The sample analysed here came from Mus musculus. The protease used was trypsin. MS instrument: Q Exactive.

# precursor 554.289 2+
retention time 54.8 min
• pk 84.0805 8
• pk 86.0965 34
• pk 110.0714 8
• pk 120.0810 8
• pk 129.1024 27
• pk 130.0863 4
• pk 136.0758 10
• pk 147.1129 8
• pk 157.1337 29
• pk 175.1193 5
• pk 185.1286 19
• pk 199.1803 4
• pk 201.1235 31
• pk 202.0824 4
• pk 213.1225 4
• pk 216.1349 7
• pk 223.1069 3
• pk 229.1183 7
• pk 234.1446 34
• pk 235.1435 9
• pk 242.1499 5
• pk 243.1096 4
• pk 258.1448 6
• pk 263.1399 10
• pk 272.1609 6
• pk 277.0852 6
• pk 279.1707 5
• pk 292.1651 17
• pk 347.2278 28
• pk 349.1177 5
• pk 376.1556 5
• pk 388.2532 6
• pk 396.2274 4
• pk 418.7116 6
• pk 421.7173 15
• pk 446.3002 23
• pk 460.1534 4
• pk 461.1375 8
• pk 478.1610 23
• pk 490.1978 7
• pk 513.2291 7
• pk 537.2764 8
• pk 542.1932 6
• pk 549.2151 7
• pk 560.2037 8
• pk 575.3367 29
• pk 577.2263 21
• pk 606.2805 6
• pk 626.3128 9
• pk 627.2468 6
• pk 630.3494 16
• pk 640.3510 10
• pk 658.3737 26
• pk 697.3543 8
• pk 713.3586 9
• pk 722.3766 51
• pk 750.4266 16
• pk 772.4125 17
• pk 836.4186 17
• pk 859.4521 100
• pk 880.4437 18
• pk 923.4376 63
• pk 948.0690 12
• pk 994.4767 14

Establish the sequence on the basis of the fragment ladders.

The precursor appears at m/z 554.289 with charge 2+; its neutral mass is 1106.563 Da.

y ladder as read from the C-terminus, with water plus a proton (19.018) as the base:
y1 147.1129: +128.0951 = K
y2 234.1446: +87.0317 = S
y3 347.2278: +113.0832 = L/I
y4 446.3002: +99.0724 = V
y5 575.3367: +129.0365 = E
y6 722.3766: +147.0399 = M(+15.99)
y7 836.4186: +114.0420 = N
y8 923.4376: +87.0190 = S
y9 994.4767: +71.0391 = A
Interval from the last y ion to the full peptide (MH+): 113.09 = L/I

The b series goes from the N-terminus, and its starting value is a proton (1.007):
b2 185.1286: +184.1213 = a gap that fits A + L/I (order open)
b3 272.1609: +87.0323 = S

Calculated mass 1106.564 Da; matched peptide LASNM[Oxidation]EVISK. The ladders do not distinguish L from I.

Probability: 99%
Interpreted peaks: imm(K-17) (84.0805), imm(L/I) (86.0965), y1-18 (129.1024), y1-17 (130.0863), y1 (147.1129), a2 (157.1337), b2 (185.1286), IS internal (201.1235), SN internal (202.0824), y2-18 (216.1349), EV internal (229.1183), y2 (234.1446), b3 (272.1609), M[Oxidation]E internal (277.0852), y5-18^2 (279.1707), y3 (347.2278), SNM[Oxidation] internal (349.1177), M[Oxidation]EV internal (376.1556), y7^2 (418.7116), y4 (446.3002), SNM[Oxidation]E internal (478.1610), NM[Oxidation]EV internal (490.1978), y5 (575.3367), y6-64 (658.3737), b7-64 (697.3543), y6 (722.3766), y7 (836.4186), y8-64 (859.4521), y8 (923.4376), y9 (994.4767)